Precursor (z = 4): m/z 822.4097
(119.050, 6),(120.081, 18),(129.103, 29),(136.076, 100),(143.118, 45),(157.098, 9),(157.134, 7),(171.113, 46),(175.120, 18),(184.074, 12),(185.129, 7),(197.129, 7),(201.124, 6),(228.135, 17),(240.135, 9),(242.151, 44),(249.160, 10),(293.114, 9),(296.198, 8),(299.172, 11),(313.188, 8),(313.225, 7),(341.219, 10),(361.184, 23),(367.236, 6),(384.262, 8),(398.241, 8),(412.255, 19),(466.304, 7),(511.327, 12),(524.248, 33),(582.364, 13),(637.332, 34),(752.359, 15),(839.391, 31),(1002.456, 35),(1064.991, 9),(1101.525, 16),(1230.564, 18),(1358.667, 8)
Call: AVALGVAVGSGYLYETTFEKEVYSDLYGER - high
Calculated mass: 3285.6081 Da | Mass error: +0.5 ppm | Share of listed intensity explained: 86% | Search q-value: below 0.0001 | Taxon: Neurospora crassa | Observed mass: 3285.610 Da
Fragment annotation: 120.081 (immonium F), 129.103 (int. GV-CO), 136.076 (immonium Y), 143.118 (a2), 157.098 (int. GV), 157.134 (int. AL-CO), 171.113 (b2), 175.120 (y1), 185.129 (int. AL), 228.135 (int. GVA), 242.151 (b3), 293.114 (int. YE), 341.219 (int. VALG), 361.184 (y3), 384.262 (a5), 412.255 (b5), 511.327 (b6), 524.248 (y4), 582.364 (b7), 637.332 (y5), 752.359 (y6), 839.391 (y7), 1002.456 (y8), 1064.991 (y17²⁺), 1101.525 (y9), 1230.564 (y10), 1358.667 (y11)

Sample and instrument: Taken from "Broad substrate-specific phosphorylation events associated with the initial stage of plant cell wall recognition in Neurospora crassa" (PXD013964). Organism(s): Neurospora crassa. The sample: strain: FGSC 2489; genotype: wild type; medium: Vogel's salts, pre-grown on 2% sucrose; treatment: cellobiose; dose: 0.5%; time: 2 minute. Digestion: trypsin. The instrument in this experiment was Q Exactive.